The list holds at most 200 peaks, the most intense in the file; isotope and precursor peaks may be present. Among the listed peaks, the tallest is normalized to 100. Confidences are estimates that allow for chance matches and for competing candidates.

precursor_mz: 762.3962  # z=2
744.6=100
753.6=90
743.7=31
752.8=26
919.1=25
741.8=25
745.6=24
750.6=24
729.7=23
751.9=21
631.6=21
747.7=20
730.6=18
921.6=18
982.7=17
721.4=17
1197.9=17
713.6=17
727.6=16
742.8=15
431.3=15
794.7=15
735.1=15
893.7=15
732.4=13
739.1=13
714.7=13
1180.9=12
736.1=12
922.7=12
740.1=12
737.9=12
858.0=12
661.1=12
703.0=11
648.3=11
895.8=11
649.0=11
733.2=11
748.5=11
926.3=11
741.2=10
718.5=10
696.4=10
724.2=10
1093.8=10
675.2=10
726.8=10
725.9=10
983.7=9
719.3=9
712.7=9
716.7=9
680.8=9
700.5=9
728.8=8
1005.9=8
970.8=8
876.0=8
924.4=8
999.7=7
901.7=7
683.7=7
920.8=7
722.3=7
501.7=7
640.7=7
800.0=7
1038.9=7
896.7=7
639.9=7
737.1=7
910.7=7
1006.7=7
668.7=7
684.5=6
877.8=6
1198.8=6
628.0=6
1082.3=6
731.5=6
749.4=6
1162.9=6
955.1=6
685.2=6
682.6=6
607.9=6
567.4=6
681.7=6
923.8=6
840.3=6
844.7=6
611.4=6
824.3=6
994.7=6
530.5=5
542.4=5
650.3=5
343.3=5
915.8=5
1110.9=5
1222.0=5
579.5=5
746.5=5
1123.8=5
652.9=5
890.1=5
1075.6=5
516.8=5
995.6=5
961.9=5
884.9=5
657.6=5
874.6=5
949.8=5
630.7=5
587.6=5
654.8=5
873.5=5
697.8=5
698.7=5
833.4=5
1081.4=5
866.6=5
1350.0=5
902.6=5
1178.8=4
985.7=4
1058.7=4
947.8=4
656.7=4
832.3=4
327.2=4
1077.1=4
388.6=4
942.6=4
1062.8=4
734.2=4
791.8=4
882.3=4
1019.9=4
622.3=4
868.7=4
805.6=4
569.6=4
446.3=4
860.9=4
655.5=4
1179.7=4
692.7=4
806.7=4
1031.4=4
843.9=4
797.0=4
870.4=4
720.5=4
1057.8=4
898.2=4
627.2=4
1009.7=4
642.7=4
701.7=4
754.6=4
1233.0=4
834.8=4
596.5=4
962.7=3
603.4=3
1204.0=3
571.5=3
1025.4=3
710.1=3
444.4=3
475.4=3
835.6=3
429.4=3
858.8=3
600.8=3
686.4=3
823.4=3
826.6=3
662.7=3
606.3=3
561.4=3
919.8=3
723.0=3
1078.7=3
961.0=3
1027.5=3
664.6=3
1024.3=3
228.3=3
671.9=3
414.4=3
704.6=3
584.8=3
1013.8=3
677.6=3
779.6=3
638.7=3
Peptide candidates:
- GVAVSQSTYTVQQR (prob. 0.99)
Modifications: none; Share of listed intensity explained: 17%; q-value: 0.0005; Observed mass: 1522.778 Da
Identified fragments:
753.6 → p-H2O 2+
631.6 → y5
982.7 → y8
1197.9 → y10
713.6 → b8-NH3
431.3 → y3
794.7 → y6
893.7 → b9
895.8 → y7
1093.8 → b11
983.7 → y8 isotope
712.7 → b8-H2O
896.7 → y7 isotope
1198.8 → y10 isotope
994.7 → b10
530.5 → y4
542.4 → b6
1110.9 → y9
228.3 → b3

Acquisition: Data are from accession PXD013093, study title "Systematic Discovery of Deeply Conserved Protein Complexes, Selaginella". This sample is of Selaginella moellendorffii origin. Sample details: run type: fraction series; material: green tissue; extract: native protein extract, size exclusion chromatography; fraction: SEC fraction 23. Proteolysis was carried out with trypsin. Run on Orbitrap Fusion Lumos. Low-resolution MS/MS; allow 0.5 m/z on fragment masses.